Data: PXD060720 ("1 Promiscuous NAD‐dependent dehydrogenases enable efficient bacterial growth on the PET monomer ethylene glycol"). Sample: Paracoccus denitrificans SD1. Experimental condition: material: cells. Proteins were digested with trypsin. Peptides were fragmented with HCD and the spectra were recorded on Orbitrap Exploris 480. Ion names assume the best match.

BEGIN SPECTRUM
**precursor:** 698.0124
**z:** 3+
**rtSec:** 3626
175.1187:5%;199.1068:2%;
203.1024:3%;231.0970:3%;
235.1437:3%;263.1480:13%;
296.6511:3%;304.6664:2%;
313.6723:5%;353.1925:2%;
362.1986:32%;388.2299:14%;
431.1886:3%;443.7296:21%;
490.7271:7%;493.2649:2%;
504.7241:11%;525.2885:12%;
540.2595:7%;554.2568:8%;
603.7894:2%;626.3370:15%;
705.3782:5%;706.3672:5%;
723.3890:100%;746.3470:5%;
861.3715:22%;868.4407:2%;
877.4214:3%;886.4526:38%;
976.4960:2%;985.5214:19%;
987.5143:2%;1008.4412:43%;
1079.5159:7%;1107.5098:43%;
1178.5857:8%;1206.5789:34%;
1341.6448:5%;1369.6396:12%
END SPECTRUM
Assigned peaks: 175.1187 = y1; 199.1068 = internal PT; 203.1024 = a2; 231.0970 = b2; 263.1480 = y5 2+; 304.6664 = y6-H2O 2+; 313.6723 = y6 2+; 353.1925 = y7-H2O 2+; 362.1986 = y7 2+; 388.2299 = y4; 431.1886 = b7 2+; 443.7296 = y8 2+; 493.2649 = y9 2+; 504.7241 = b8 2+; 525.2885 = y5; 554.2568 = b9 2+; 603.7894 = b10 2+; 626.3370 = y6; 705.3782 = y7-H2O; 706.3672 = y7-NH3; 723.3890 = y7; 746.3470 = b6; 861.3715 = b7; 868.4407 = y8-H2O; 886.4526 = y8; 985.5214 = y9; 1008.4412 = b8; 1079.5159 = a9; 1107.5098 = b9; 1178.5857 = a10; 1206.5789 = b10; 1341.6448 = a11; 1369.6396 = b11
Candidates, best first:
- TEFRPDDFVVYPTHGVGR (firm, 99%)
Modified residues: none
Molecular formula: C95H138N26O28
Theoretical neutral mass: 2091.0174 Da
Precursor error: -1.0 ppm
Explained intensity: 95%
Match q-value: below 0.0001
Source protein: Transcriptional regulator, CarD family (Pden_1825, A1B328)
Position in protein: 7-24
Species: Paracoccus denitrificans
Observed mass: 2091.015 Da
Stretches of unproven order: T1-E2, F3-D6, G15-G17